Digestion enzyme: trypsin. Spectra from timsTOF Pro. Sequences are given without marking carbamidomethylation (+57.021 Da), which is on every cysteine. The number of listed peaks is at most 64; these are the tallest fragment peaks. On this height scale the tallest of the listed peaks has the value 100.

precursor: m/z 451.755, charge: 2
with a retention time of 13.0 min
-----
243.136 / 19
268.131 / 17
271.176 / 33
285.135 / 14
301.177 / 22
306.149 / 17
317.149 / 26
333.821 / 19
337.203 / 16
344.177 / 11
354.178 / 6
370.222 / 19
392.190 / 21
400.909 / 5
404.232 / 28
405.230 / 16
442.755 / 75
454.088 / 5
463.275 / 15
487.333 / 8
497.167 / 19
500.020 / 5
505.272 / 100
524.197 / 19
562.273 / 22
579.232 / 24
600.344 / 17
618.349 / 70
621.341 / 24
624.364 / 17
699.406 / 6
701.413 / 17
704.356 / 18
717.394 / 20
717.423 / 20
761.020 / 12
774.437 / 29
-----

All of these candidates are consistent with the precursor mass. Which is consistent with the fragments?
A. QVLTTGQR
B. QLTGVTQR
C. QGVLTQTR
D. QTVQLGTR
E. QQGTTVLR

The answer is QGVLTQTR, option C. Looking at matched b and y ions, we get 2 for A, 3 for B, 5 for C, 2 for D and 1 for E.

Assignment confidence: high
Peaks accounted for:
404.232,y3
505.272,y4
618.349,y5
717.423,y6
774.437,y7
600.344,y5-H2O
699.406,y6-H2O
268.131,b3-NH3
442.755,precursor-H2O²⁺